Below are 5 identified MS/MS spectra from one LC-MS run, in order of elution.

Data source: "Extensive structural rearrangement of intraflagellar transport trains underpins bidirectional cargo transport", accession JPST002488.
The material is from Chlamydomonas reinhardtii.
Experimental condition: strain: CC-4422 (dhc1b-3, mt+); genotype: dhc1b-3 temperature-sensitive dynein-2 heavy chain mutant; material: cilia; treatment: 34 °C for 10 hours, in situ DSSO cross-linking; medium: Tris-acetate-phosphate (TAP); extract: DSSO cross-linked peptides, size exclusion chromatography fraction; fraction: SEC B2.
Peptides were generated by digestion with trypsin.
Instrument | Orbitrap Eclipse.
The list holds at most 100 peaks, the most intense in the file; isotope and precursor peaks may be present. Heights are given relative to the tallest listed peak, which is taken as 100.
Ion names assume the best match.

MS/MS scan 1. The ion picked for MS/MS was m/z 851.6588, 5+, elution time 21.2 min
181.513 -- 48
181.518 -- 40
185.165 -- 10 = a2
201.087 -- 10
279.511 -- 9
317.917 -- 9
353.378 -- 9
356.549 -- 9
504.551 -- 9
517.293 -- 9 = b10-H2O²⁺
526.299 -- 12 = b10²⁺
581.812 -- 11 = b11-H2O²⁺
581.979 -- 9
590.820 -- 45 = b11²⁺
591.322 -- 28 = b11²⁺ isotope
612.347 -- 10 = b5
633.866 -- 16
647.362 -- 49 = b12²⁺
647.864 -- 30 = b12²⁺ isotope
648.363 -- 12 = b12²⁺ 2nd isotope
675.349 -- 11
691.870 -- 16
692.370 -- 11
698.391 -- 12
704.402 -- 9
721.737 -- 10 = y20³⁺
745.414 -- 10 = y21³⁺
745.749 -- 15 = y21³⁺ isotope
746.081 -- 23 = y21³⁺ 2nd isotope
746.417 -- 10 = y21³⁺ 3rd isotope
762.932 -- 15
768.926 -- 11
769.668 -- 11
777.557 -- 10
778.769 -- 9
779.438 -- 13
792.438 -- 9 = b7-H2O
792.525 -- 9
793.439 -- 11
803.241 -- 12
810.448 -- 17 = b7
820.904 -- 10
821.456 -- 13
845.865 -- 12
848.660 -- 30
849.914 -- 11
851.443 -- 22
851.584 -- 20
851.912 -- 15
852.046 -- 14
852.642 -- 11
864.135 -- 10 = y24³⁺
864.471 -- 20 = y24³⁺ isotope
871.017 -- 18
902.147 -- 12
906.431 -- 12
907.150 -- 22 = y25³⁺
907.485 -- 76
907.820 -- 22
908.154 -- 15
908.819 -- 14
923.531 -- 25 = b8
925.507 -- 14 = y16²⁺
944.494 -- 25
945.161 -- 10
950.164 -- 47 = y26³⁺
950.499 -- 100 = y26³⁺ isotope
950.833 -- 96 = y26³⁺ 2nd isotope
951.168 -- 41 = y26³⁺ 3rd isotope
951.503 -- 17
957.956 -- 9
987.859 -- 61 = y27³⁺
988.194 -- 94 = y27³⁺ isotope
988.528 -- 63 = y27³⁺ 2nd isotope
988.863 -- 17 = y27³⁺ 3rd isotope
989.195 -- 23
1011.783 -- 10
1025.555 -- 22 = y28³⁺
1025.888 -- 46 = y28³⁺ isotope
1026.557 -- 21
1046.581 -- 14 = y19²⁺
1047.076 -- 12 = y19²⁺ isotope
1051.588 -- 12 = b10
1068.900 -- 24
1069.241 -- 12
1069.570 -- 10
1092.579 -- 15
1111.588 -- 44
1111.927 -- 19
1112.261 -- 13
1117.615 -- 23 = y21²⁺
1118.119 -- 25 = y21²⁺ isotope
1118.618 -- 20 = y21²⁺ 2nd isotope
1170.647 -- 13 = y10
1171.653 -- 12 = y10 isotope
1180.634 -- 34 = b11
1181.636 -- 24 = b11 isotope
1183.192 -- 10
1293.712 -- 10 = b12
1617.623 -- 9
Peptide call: VIDRQPTIGAELLEEEQVAAGGKPTQPKQPQQLQLTNTK, probability 90%
Chemical formula: C184H309N53O62 | Theoretical neutral mass: 4253.2656 Da | Bond coverage: 14 of 38 | Taxon: Chlamydomonas reinhardtii | Order taken from the database: V1-Q5, P6-T7, G9-A10, E16-V18, G21-K23, P24-Q29, P30-K39

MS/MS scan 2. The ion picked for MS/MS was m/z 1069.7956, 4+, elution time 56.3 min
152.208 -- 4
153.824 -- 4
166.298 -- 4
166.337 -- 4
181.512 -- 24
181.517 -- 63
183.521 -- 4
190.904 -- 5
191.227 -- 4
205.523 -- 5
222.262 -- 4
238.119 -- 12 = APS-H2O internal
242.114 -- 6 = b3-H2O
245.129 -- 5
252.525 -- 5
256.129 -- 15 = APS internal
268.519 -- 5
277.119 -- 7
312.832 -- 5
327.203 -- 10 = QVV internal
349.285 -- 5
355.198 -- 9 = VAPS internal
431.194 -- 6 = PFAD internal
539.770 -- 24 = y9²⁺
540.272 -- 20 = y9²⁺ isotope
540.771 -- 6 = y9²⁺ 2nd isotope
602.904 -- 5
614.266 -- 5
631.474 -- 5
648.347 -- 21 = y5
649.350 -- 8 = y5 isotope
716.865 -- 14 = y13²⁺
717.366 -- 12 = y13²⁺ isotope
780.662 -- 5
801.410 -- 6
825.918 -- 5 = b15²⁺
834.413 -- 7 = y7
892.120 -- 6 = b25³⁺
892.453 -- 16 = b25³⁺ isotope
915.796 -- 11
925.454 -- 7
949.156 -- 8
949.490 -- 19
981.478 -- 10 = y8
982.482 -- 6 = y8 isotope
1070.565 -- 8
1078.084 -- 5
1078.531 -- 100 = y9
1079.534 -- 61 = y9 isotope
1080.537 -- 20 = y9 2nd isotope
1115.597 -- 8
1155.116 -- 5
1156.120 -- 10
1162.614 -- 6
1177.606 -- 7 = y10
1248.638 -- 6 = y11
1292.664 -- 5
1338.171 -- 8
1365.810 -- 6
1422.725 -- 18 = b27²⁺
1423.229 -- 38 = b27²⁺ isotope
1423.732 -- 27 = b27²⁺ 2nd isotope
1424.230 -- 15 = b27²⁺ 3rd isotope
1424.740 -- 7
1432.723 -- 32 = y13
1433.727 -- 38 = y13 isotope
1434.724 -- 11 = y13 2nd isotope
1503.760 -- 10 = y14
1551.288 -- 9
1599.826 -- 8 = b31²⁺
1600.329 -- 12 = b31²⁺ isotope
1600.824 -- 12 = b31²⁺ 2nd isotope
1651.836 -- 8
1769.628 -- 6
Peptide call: ASTFEPFVQGGRPLYPGKDAAAWQVVAPSAVPFADFQTPR, probability 90%
Chemical formula: C199H291N51O55 | Theoretical neutral mass: 4275.1542 Da | Bond coverage: 10 of 39 | Taxon: Chlamydomonas reinhardtii | Order taken from the database: A1-Y15, P16-V25, P28-S29, A34-D35, F36-R40

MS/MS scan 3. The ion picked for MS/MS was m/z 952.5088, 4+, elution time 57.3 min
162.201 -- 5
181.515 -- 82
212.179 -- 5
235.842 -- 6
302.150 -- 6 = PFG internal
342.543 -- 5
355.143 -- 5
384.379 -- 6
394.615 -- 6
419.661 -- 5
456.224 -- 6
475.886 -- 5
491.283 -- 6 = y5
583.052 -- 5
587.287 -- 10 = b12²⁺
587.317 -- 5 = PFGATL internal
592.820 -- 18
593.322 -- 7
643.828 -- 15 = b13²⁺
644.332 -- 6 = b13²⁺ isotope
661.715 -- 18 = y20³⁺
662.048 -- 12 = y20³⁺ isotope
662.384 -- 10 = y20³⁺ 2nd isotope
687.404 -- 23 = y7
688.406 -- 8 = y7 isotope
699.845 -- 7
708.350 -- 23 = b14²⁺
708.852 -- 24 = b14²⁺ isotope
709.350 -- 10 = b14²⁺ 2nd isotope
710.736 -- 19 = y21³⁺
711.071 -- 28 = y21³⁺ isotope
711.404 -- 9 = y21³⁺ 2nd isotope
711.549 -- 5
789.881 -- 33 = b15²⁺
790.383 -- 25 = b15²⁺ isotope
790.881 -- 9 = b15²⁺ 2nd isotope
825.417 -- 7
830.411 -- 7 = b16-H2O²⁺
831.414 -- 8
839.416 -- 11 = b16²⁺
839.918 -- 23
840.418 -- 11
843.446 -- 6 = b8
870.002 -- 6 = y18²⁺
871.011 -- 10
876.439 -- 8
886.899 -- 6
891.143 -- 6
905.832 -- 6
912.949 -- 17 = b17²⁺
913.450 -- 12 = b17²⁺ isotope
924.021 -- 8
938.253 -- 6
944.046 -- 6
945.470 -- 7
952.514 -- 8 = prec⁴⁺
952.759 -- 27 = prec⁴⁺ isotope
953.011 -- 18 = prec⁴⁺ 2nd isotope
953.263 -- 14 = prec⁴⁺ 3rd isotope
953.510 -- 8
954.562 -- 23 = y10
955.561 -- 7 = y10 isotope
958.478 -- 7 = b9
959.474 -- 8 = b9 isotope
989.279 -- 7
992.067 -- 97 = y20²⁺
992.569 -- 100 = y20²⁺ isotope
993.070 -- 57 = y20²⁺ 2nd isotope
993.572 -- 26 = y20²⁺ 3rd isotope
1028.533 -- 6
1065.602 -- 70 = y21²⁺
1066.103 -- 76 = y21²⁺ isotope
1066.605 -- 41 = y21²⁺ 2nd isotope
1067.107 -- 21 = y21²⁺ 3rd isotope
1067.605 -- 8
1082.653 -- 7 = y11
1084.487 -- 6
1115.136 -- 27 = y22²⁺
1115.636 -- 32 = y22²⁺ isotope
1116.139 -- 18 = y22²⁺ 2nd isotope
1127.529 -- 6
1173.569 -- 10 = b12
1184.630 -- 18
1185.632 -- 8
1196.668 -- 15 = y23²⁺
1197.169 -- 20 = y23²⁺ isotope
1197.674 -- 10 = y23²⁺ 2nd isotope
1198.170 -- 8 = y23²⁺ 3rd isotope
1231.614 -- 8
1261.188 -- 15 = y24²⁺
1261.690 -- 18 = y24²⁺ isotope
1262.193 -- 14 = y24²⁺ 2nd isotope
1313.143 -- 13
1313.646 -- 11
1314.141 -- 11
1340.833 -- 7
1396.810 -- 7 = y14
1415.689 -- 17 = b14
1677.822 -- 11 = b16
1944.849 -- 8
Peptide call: VSRGPQAFDGTGLEYVFPFGATLSVQKPAVPVLSSGK, probability 90%
Chemical formula: C175H272N44O51 | Theoretical neutral mass: 3806.0043 Da | Bond coverage: 14 of 36 | Order taken from the database: V1-F8, G10-G12, P18-F19, G20-L23, S24-Q26, P28-V30, P31-V32, L33-K37

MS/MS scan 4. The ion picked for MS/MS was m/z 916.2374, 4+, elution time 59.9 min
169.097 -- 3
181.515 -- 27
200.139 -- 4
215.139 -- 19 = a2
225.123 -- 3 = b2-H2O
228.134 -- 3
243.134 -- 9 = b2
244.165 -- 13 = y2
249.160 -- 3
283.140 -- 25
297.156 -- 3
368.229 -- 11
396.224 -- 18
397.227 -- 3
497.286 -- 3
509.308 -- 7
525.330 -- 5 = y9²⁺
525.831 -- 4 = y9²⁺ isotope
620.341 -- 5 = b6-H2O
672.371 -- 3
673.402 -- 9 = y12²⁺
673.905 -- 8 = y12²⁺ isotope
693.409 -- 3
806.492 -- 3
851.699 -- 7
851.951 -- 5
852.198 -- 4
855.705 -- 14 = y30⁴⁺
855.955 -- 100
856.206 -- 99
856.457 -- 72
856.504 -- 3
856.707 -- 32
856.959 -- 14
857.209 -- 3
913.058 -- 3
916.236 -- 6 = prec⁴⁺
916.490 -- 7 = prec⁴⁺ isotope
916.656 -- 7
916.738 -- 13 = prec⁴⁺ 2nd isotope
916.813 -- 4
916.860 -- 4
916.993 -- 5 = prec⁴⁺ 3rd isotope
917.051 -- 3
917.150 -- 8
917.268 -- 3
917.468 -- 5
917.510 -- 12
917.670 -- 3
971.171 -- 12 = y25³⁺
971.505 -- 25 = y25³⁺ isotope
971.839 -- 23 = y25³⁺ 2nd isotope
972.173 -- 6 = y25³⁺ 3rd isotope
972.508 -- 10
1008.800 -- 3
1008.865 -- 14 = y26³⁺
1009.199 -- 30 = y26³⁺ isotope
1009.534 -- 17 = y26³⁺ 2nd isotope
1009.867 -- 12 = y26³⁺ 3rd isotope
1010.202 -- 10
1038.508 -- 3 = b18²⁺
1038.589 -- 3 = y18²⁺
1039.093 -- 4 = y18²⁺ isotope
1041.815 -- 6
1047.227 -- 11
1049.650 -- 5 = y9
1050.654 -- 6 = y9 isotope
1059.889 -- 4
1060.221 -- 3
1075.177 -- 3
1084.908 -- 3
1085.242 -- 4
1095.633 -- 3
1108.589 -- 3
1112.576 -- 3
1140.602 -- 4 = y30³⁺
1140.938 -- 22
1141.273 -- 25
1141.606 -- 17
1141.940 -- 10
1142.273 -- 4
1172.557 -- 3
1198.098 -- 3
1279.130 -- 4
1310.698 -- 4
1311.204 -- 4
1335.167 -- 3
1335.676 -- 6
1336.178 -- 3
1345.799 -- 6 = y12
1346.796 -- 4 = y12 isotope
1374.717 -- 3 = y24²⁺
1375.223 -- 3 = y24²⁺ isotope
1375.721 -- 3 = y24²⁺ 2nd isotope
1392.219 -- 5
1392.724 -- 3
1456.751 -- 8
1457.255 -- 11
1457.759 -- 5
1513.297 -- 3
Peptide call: EIPANIIYEDDEALAFRDIQPQAPVHFLVIPK, probability 90%
Chemical formula: C170H261N41O49 | Theoretical neutral mass: 3660.9192 Da | Bond coverage: 9 of 31 | Taxon: Chlamydomonas reinhardtii | Order taken from the database: E1-I2, P3-I6, E9-L14, A15-D18, I19-Q20, P21-A23, P24-I30, P31-K32

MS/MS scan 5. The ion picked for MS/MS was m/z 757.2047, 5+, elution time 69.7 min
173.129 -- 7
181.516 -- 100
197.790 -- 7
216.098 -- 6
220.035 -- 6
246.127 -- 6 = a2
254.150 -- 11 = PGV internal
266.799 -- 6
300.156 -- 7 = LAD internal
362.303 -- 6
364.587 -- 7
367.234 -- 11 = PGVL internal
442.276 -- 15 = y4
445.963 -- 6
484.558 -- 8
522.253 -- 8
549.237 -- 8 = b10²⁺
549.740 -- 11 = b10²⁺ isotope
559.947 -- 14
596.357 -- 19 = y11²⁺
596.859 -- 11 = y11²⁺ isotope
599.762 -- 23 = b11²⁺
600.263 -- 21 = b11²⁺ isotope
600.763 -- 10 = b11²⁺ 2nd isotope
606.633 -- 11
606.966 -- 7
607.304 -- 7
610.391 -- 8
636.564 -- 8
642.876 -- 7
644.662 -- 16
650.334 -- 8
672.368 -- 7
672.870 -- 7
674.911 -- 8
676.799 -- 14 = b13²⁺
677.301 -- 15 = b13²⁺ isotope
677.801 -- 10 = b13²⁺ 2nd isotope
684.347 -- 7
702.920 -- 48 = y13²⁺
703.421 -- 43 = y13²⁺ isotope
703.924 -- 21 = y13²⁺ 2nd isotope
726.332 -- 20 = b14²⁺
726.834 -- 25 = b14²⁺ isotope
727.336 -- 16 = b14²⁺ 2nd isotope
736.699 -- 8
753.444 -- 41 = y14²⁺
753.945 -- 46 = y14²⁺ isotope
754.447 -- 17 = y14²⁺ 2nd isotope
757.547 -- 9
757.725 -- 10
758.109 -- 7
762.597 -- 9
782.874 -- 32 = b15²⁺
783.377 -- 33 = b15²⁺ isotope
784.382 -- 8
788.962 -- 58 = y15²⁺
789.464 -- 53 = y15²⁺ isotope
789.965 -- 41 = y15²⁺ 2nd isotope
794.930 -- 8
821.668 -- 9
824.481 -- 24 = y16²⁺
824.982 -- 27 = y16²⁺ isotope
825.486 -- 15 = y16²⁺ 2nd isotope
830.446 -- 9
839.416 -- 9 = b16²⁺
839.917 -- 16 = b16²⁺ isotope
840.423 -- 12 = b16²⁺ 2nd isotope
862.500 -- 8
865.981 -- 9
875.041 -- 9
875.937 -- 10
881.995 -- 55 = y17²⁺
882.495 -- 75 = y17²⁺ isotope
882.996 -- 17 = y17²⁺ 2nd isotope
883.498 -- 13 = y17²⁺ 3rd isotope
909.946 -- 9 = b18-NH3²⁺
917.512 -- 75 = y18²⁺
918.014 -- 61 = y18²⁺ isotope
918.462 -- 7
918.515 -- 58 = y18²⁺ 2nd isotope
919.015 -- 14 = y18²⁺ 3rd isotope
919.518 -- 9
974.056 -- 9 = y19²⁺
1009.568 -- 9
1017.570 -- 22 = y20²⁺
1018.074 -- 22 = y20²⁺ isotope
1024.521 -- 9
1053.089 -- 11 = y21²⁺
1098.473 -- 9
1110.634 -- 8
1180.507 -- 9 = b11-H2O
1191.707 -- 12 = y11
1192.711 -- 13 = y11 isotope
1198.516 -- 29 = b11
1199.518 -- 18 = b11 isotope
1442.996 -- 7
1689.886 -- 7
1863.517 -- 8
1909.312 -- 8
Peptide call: C[Carbamidomethyl]LNLHSAADDTPGVLLASLADAATGRPPVTLELPVAR, probability 90%
Chemical formula: C164H273N47O53S | Theoretical neutral mass: 3780.9833 Da | Bond coverage: 16 of 36 | Taxon: Chlamydomonas reinhardtii | Order taken from the database: C1-D10, P12-G13, G25-R26, P27-L33, P34-R37